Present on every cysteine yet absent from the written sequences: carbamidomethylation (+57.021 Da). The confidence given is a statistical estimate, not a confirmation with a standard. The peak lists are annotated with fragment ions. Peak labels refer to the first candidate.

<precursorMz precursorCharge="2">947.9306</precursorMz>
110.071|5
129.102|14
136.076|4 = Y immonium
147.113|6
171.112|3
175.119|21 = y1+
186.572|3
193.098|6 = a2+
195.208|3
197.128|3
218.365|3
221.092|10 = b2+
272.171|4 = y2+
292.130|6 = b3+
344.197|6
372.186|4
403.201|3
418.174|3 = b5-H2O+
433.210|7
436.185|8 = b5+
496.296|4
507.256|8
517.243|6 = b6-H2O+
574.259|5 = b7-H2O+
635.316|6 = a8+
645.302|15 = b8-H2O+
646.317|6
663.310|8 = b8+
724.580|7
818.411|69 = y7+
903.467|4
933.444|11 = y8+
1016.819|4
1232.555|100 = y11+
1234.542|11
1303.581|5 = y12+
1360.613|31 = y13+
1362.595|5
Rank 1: GYASGVGAPSDDPTFNSPR (prob. 99%)
Mods: none; Chemical formula: C81H119N23O30; Theoretical neutral mass: 1893.8493 Da; Intensity explained: 74%; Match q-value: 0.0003

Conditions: Sample: Brachypodium distachyon. The sample: material: leaf; health: healthy; extract: co-immunoprecipitation eluate, in-gel trypsin digest. Digested with trypsin. Data were collected on Q Exactive HF. The software merged each recognised isotope cluster into one peak at charge 1.